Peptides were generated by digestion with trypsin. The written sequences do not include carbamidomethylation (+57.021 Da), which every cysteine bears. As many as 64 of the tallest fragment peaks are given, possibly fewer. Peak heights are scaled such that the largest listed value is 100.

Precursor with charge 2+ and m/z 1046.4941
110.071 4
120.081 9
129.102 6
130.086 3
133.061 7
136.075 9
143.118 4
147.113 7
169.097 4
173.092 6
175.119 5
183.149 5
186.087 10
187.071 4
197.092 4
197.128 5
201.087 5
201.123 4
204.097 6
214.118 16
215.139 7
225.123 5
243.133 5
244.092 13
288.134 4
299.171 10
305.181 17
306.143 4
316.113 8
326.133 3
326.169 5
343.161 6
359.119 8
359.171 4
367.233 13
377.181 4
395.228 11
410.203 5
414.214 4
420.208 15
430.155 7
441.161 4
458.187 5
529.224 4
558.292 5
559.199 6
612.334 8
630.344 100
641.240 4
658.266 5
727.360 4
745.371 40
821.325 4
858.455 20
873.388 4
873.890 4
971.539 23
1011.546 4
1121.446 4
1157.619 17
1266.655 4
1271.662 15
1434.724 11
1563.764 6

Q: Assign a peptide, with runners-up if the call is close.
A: VNEN[Deamidated]AEYNWLIDPIDGTK [confident]

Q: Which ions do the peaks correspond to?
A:
129.10 y(1)-18
130.09 y(1)-17
136.08 imm. Y
147.11 y(1)
173.09 internal AE-28
187.07 internal N[Deamidated]A
197.09 b(2)-17
201.09 internal AE
214.12 b(2)
244.09 internal NE
305.18 y(3)
316.11 internal EN[Deamidated]A
326.13 b(3)-17
326.17 internal IDP
343.16 b(3)
359.12 internal NEN[Deamidated]
414.21 internal NWL
420.21 y(4)
430.16 internal NEN[Deamidated]A
441.16 b(4)-17
458.19 b(4)
529.22 b(5)
612.33 y(6)-18
630.34 y(6)
641.24 b(6)-17
658.27 b(6)
727.36 y(7)-18
745.37 y(7)
821.33 b(7)
858.46 y(8)
971.54 y(9)
1121.45 b(9)
1157.62 y(10)
1271.66 y(11)
1434.72 y(12)
1563.76 y(13)

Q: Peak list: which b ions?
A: b2, b3, b4, b5, b6, b7 and b9.